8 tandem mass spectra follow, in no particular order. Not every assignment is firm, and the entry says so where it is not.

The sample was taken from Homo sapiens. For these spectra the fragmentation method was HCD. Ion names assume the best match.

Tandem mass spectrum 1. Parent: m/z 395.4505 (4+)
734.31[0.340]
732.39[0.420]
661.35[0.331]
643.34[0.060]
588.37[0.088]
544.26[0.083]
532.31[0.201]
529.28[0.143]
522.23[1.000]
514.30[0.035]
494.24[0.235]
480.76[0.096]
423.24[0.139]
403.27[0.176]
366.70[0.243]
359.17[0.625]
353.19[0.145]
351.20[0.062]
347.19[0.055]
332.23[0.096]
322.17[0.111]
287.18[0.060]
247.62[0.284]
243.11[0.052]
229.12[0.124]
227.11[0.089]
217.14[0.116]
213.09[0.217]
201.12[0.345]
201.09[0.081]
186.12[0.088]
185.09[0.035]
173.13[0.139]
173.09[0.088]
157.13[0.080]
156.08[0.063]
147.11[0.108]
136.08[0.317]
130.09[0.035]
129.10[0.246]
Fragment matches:
147.11 y1
332.23 y3
403.27 y4
532.31 y5
661.35 y6
732.39 y7
366.70 y7^2+
423.24 y8^2+
480.76 y9^2+
529.28 y10^2+
353.19 y10^3+
359.17 b3
522.23 b4
734.31 b6
129.10 y1-H2O
130.09 y1-NH3
514.30 y5-H2O
643.34 y6-H2O
322.17 y6-H2O^2+
227.11 b2-NH3
494.24 a4
173.09 internal-AE-CO
185.09 internal-PD-CO
186.12 internal-GK
201.09 internal-AE
201.12 internal-DL-CO
213.09 internal-PD
229.12 internal-DL
136.08 immonium Y
Candidate sequences:
  SRDYPDLAEEAGKK (almost certain)
PTMs: none; Share of listed intensity explained: 85%; Backbone bonds with an ion: 10 of 13; Species: Homo sapiens

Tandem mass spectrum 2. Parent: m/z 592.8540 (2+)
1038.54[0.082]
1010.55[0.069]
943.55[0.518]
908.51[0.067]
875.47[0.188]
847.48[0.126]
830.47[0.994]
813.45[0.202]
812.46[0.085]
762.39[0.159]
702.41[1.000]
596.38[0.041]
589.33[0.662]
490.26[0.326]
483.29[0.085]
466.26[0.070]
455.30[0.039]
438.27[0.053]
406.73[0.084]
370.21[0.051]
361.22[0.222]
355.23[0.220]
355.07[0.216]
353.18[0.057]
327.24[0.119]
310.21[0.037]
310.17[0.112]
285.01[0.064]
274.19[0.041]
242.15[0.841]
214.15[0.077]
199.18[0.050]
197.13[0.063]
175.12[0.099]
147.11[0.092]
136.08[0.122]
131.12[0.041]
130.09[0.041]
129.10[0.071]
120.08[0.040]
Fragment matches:
175.12 y1
274.19 y2
361.22 y3
490.26 y4
589.33 y5
702.41 y6
830.47 y7
943.55 y8
242.15 b3
355.23 b4
483.29 b5
596.38 b6
812.46 y7-H2O
813.45 y7-NH3
406.73 y7-H2O^2+
466.26 b5-NH3
214.15 a3
327.24 a4
455.30 a5
Candidate sequences:
  AGILQLVESVR (almost certain)
PTMs: none; Share of listed intensity explained: 76%; Backbone bonds with an ion: 8 of 10; Species: Homo sapiens

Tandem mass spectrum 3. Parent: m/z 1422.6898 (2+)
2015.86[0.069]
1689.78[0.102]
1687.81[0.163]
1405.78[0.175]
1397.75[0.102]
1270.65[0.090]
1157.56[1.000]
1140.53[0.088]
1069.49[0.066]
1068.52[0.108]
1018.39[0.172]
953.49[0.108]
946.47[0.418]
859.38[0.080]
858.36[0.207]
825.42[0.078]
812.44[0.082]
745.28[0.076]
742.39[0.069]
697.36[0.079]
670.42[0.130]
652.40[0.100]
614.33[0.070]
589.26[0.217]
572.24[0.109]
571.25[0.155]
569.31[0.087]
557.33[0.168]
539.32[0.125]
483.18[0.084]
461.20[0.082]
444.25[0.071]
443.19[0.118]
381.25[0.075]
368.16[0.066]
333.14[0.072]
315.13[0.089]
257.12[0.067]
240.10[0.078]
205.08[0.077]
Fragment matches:
205.08 y2
333.14 y3
461.20 y4
589.26 y5
946.47 y8
1157.56 y10
1270.65 y11
444.25 b5
557.33 b6
670.42 b7
1687.81 b16
315.13 y3-H2O
443.19 y4-H2O
571.25 y5-H2O
1140.53 y10-NH3
539.32 b6-H2O
652.40 b7-H2O
812.44 b8-H2O
257.12 internal-QQ
569.31 internal-PNPFI
614.33 internal-PFIQQ
742.39 internal-PFIQQQ
Candidate sequences:
  GTSVVLIC[Carbamidomethyl]PQDGM[Oxidation]EAIPNPFIQQQDA (highly likely)
PTMs: carbamidomethylation on C8 and oxidation on M13; Share of listed intensity explained: 66%; Backbone bonds with an ion: 10 of 25; Species: Homo sapiens

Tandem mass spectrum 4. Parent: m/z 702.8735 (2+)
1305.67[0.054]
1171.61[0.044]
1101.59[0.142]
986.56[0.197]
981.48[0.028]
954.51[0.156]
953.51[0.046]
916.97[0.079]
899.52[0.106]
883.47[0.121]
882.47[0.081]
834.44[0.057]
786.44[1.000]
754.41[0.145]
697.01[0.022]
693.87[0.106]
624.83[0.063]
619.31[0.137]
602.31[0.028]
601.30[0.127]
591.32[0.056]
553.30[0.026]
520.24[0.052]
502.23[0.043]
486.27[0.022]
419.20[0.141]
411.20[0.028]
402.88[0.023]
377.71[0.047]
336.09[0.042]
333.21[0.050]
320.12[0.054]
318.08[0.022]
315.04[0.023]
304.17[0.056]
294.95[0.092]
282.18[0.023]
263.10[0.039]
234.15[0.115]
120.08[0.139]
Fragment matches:
234.15 y2
333.21 y3
786.44 y7
899.52 y8
986.56 y9
1101.59 y10
624.83 y11^2+
1305.67 y12
304.17 b3
419.20 b4
619.31 b6
1171.61 b11
601.30 b6-H2O
591.32 a6
693.87 prec-H2O^2+
263.10 internal-FD
320.12 internal-GFD
553.30 internal-PDQLV
120.08 immonium F
Candidate sequences:
  VGFDSLPDQLVSK (almost certain)
PTMs: none; Share of listed intensity explained: 69%; Backbone bonds with an ion: 8 of 12; Species: Homo sapiens

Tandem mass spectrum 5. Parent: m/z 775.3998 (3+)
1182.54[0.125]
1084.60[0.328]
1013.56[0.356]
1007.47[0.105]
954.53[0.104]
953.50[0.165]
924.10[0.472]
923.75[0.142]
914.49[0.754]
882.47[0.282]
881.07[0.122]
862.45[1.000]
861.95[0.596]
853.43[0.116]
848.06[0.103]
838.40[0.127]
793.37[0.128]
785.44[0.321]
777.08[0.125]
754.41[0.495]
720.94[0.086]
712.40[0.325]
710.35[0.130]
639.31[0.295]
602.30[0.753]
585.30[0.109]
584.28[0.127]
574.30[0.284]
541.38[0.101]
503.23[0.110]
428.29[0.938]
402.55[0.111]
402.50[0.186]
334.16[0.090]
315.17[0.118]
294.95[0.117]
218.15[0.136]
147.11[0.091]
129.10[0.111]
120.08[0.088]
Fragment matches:
147.11 y1
218.15 y2
428.29 y4
541.38 y5
785.44 y7
914.49 y8
1013.56 y9
1084.60 y10
861.95 y17^2+
503.23 b6
602.30 b7
853.43 y17-NH3^2+
584.28 b7-H2O
129.10 a2
574.30 a7
315.17 internal-SGAV
862.45 y17^2+ isotope
Candidate sequences:
  GVMSGAVPAAAAQEAVEEDIPIAK (highly likely)
PTMs: none; Share of listed intensity explained: 61%; Backbone bonds with an ion: 10 of 23; Species: Homo sapiens

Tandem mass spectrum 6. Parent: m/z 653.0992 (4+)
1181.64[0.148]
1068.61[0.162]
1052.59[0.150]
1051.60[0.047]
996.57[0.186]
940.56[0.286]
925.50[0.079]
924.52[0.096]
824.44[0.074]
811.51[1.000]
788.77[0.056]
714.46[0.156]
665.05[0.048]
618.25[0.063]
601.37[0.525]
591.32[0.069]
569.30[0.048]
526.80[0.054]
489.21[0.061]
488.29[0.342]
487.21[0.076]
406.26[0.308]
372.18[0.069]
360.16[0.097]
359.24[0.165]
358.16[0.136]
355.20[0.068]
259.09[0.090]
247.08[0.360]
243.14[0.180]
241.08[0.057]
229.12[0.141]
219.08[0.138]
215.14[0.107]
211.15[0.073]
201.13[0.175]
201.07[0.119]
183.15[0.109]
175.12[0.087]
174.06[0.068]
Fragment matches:
601.37 y5
714.46 y6
247.08 b2
360.16 b3
489.21 b4
618.25 b5
1052.59 y18-NH3^2+
219.08 a2
355.20 internal-PEK
358.16 internal-DLE
372.18 internal-LEE
487.21 internal-DLEE
569.30 internal-PEKVD
Candidate sequences:
  MDLEEPEKVDKLQ[Deamidated]EPLLEALRL (more likely than not)
  MDLEEPEKVDKLQ[Deamidated]ELPLEALRL (less likely)
  MDLEEPEKVDKLQEPLLEALRL isolated at M+1 (less likely)

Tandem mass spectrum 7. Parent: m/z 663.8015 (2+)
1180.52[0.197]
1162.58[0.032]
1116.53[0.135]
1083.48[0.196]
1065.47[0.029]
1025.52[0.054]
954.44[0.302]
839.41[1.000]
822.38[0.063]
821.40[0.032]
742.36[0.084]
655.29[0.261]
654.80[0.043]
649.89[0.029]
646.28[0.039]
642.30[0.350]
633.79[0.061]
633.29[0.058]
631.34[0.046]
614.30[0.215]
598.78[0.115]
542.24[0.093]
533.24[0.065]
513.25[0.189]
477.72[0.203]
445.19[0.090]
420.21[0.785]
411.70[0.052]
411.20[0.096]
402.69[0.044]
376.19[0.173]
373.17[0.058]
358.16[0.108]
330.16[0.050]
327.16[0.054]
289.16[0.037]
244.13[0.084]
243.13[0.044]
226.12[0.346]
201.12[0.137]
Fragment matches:
289.16 y2
376.19 y3
513.25 y4
614.30 y5
742.36 y6
839.41 y7
420.21 y7^2+
954.44 y8
477.72 y8^2+
1083.48 y9
542.24 y9^2+
598.78 y10^2+
244.13 b2
373.17 b3
821.40 y7-H2O
822.38 y7-NH3
411.20 y7-H2O^2+
411.70 y7-NH3^2+
1065.47 y9-H2O
533.24 y9-H2O^2+
226.12 b2-H2O
654.80 prec-H2O^2+
655.29 prec-NH3^2+
243.13 internal-LE
327.16 internal-PQT
358.16 internal-LED
Candidate sequences:
  [Carbamyl]-SLEDPQTHSNR (almost certain)
PTMs: carbamylation on the N-terminus; Share of listed intensity explained: 78%; Backbone bonds with an ion: 9 of 10; Species: Homo sapiens

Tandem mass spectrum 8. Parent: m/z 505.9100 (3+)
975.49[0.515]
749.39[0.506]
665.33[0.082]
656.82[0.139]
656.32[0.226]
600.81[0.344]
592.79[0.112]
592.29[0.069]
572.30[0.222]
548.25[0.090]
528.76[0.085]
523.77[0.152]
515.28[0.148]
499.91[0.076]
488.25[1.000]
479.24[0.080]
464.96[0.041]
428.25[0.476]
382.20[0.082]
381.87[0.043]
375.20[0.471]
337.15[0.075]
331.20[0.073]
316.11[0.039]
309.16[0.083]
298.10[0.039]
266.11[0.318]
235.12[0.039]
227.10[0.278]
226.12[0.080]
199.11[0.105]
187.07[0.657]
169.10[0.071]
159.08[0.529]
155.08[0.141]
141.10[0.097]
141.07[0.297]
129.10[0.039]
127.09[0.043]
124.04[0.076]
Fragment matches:
331.20 y3
428.25 y4
515.28 y5
749.39 y7
375.20 y7^2+
975.49 y9
488.25 y9^2+
523.77 y10^2+
572.30 y11^2+
600.81 y12^2+
665.33 y13^2+
187.07 b2
316.11 b3
129.10 y1-H2O
479.24 y9-H2O^2+
592.29 y12-NH3^2+
656.32 y13-H2O^2+
656.82 y13-NH3^2+
298.10 b3-H2O
159.08 a2
499.91 prec-H2O^3+
127.09 internal-GP-CO
141.10 internal-PA-CO
155.08 internal-GP
169.10 internal-PA
199.11 internal-PE-CO
226.12 internal-GPA
227.10 internal-PE
235.12 internal-PH
548.25 internal-PEPHS
Candidate sequences:
  GEEGPAPEPHSPPSK (almost certain)
PTMs: none; Share of listed intensity explained: 85%; Backbone bonds with an ion: 9 of 14; Species: Homo sapiens